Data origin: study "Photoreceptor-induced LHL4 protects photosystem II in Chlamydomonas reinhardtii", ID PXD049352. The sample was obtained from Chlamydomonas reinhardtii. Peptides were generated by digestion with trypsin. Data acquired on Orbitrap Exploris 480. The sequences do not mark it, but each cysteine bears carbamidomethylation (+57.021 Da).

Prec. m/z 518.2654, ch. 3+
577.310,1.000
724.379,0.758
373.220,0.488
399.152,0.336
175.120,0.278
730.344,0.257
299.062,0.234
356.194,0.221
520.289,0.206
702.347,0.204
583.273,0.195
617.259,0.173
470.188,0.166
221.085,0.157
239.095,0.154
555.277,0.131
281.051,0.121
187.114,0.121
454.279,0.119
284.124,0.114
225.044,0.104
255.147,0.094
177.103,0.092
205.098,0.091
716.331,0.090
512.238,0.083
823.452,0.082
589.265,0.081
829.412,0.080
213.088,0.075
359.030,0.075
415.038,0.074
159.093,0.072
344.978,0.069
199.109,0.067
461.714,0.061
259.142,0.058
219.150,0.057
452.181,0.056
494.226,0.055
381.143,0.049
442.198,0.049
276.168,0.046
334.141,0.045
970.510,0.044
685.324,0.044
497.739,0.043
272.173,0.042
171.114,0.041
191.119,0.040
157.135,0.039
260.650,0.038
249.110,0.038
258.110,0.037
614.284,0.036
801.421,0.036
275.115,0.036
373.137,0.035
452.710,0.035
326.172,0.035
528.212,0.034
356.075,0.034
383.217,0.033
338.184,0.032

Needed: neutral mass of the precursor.
By the relation M = (m/z − 1.00728) × 3, M is 1551.774 Da.

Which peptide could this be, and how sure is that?
LPDADAFVFGFPTR [very high, 99%]

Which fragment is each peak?
171.114 is internal PT-CO, 175.120 is y1, 177.103 is internal FG-CO, 187.114 is y3 2+, 199.109 is internal PT, 205.098 is internal FG, 213.088 is internal PD, 258.110 is internal ADA, 259.142 is y2-NH3, 260.650 is y4 2+, 276.168 is y2, 284.124 is internal PDA, 326.172 is b3, 334.141 is internal DAF, 356.194 is y3-NH3, 373.137 is internal DADA, 373.220 is y3, 399.152 is internal PDAD, 470.188 is internal PDADA, 494.226 is b5-H2O, 512.238 is b5, 520.289 is y4, 555.277 is a6, 577.310 is y5, 583.273 is b6, 617.259 is internal PDADAF, 702.347 is a7, 724.379 is y6, 730.344 is b7, 801.421 is a8, 823.452 is y7, 829.412 is b8, 970.510 is y8

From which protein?
NAD(P)H dehydrogenase (quinone) (CHLRE_10g456000v5, A8I0H0), residues 145 to 158.

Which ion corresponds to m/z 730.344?
The ion b7 accounts for m/z 730.344: the first 7 residues (LPDADAF), charge 1+.

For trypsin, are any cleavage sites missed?
There are none.

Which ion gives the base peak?
At m/z 577.310 the ion is y5, which denotes the last 5 residues (GFPTR), charge 1+.